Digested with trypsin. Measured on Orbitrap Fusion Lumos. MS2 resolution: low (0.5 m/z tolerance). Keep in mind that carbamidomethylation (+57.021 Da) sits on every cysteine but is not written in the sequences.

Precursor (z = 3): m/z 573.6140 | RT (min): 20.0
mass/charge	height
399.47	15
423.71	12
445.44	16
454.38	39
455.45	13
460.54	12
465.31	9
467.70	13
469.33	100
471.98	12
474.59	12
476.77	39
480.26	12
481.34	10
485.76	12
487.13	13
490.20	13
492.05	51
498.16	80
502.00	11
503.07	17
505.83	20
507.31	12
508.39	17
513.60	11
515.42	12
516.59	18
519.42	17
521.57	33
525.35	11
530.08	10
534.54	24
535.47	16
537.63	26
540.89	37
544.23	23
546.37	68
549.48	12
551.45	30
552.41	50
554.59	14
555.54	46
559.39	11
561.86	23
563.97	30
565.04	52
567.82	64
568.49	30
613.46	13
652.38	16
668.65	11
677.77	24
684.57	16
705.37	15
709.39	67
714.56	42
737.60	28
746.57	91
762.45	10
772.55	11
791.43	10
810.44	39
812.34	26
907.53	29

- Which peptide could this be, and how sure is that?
  VKHEGM(+15.99)NPTGSFKDR, probability 0.99

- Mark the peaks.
  y5: 652.38
y6: 709.39
y8: 907.53
y8++: 454.38
y11++: 613.46
y12++: 677.77
y13++: 746.57
y13+++: 498.16
y14+++: 540.89
b5: 551.45
b7: 812.34
b9++: 505.83
y7 or y14++: 810.44
prec-H2O+++: 567.82

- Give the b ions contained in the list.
  b5, b7 and b9.